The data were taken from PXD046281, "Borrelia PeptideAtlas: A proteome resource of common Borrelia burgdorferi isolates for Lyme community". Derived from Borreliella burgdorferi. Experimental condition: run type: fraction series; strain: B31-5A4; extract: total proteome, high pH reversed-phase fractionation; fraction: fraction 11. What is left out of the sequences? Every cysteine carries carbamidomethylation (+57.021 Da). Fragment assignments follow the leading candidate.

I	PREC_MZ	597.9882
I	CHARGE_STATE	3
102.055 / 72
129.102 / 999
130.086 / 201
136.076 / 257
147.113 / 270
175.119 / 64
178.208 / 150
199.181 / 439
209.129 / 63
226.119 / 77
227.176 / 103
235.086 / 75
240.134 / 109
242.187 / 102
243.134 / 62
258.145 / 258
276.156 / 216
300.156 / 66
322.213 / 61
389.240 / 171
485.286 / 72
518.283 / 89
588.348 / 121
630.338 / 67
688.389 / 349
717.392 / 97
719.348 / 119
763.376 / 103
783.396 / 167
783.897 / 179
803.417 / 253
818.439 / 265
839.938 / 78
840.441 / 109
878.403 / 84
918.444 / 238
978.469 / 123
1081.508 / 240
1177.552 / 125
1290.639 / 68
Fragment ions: 102.055 imm(E), 129.102 y1-H2O, 130.086 y1-NH3, 136.076 imm(Y), 147.113 y1, 199.181 a2, 227.176 b2, 242.187 int LK, 243.134 int IE, 258.145 y2-H2O, 276.156 y2, 300.156 int GIE, 389.240 y3, 485.286 int KNNK, 518.283 y4, 688.389 y6, 719.348 y12^2+, 783.396 y13^2+, 783.897 y13^2+ isotope, 803.417 y7, 839.938 y14^2+, 840.441 y14^2+ isotope, 918.444 y8, 1081.508 y9
Hits:
#1 ILKNNKYDN[Deamidated]GIEIEK (prob. 0.99)
Modifications: deamidation on N9
Elemental formula: C79H130N20O27
Intensity explained: 76%
Cleavages seen: 11 of 14
Precursor neutral mass: 1790.943 Da
Stretches of unproven order: N4-K6, G10-I11